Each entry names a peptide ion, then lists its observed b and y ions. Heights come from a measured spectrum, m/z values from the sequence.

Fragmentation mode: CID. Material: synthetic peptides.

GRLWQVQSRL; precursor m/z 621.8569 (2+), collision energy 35
214.130 Th, 7 (b2+)
288.203 Th, 4 (y2+)
321.180 Th, 3 (b5++)
327.214 Th, 7 (b3+)
365.714 Th, 1 (y6++)
375.235 Th, 12 (y3+)
458.754 Th, 4 (y7++)
478.259 Th, 2 (b8++)
503.294 Th, 22 (y4+)
513.293 Th, 11 (b4+)
515.296 Th, 4 (y8++)
556.310 Th, 100 (b9++)
593.346 Th, 34 (y9++)
602.362 Th, 31 (y5+)
641.352 Th, 19 (b5+)
730.421 Th, 30 (y6+)
740.420 Th, 27 (b6+)
868.479 Th, 25 (b7+)
916.500 Th, 39 (y7+)
955.511 Th, 10 (b8+)
1029.584 Th, 28 (y8+)
1111.612 Th, 1 (b9+)

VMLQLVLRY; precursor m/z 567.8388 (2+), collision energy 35
182.081 Th, 10 (y1+)
231.116 Th, 5 (b2+)
332.213 Th, 1 (y5++)
338.182 Th, 11 (y2+)
344.200 Th, 4 (b3+)
396.242 Th, 1 (y6++)
451.266 Th, 14 (y3+)
452.784 Th, 8 (y7++)
472.259 Th, 3 (b4+)
477.302 Th, 100 (b8++)
550.335 Th, 28 (y4+)
585.343 Th, 6 (b5+)
663.419 Th, 10 (y5+)
684.411 Th, 7 (b6+)
791.477 Th, 6 (y6+)
797.495 Th, 7 (b7+)
904.561 Th, 11 (y7+)
953.596 Th, 23 (b8+)
1035.602 Th, 1 (y8+)

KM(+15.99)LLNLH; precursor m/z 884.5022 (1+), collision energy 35
269.161 Th, 1 (y2+)
276.138 Th, 1 (b2+)
383.204 Th, 5 (y3+)
389.222 Th, 2 (b3+)
496.288 Th, 10 (y4+)
502.306 Th, 11 (b4+)
609.372 Th, 17 (y5+)
616.349 Th, 14 (b5+)
729.433 Th, 100 (b6+)
756.407 Th, 31 (y6+)

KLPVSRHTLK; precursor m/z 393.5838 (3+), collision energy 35
147.113 Th, 5 (y1+)
170.123 Th, 1 (b3++)
181.126 Th, 1 (y3++)
219.657 Th, 1 (b4++)
242.186 Th, 3 (b2+)
249.655 Th, 1 (y4++)
260.197 Th, 1 (y2+)
263.173 Th, 1 (b5++)
327.706 Th, 1 (y5++)
341.224 Th, 1 (b6++)
361.245 Th, 1 (y3+)
371.222 Th, 1 (y6++)
409.753 Th, 1 (b7++)
420.756 Th, 1 (y7++)
438.307 Th, 1 (b4+)
460.277 Th, 15 (b8++)
469.283 Th, 100 (y8++)
498.303 Th, 1 (y4+)
516.819 Th, 17 (b9++)
525.825 Th, 30 (y9++)
654.405 Th, 1 (y5+)
681.441 Th, 1 (b6+)
741.437 Th, 1 (y6+)

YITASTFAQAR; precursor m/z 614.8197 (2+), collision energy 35
175.119 Th, 1 (y1+)
246.156 Th, 6 (y2+)
277.155 Th, 26 (b2+)
296.664 Th, 1 (y5++)
347.188 Th, 1 (y6++)
374.215 Th, 12 (y3+)
378.202 Th, 11 (b3+)
390.704 Th, 1 (y7++)
426.222 Th, 1 (y8++)
445.252 Th, 25 (y4+)
449.239 Th, 9 (b4+)
476.746 Th, 11 (y9++)
533.288 Th, 1 (y10++)
536.271 Th, 6 (b5+)
592.320 Th, 25 (y5+)
637.319 Th, 3 (b6+)
693.368 Th, 25 (y6+)
780.400 Th, 47 (y7+)
784.388 Th, 6 (b7+)
851.437 Th, 23 (y8+)
855.425 Th, 4 (b8+)
952.485 Th, 100 (y9+)
983.483 Th, 5 (b9+)
1054.520 Th, 3 (b10+)
1065.569 Th, 1 (y10+)

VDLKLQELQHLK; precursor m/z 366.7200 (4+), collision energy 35
147.113 Th, 1 (y1+)
199.132 Th, 1 (y3++)
213.471 Th, 1 (y5+++)
215.103 Th, 5 (b2+)
260.197 Th, 1 (y2+)
263.161 Th, 1 (y4++)
299.171 Th, 1 (y7+++)
319.703 Th, 2 (y5++)
328.187 Th, 1 (b3+)
336.866 Th, 1 (y8+++)
349.216 Th, 2 (b6++)
379.564 Th, 1 (y9+++)
384.224 Th, 1 (y6++)
397.256 Th, 1 (y3+)
402.228 Th, 1 (b10+++)
413.737 Th, 1 (b7++)
417.259 Th, 66 (y10+++)
448.253 Th, 1 (y7++)
455.601 Th, 100 (y11+++)
470.279 Th, 1 (b8++)
504.795 Th, 4 (y8++)
525.314 Th, 1 (y4+)
534.308 Th, 1 (b9++)
568.843 Th, 5 (y9++)
569.366 Th, 5 (b5+)
625.385 Th, 1 (y10++)
638.398 Th, 1 (y5+)
697.424 Th, 1 (b6+)
767.441 Th, 1 (y6+)
826.467 Th, 1 (b7+)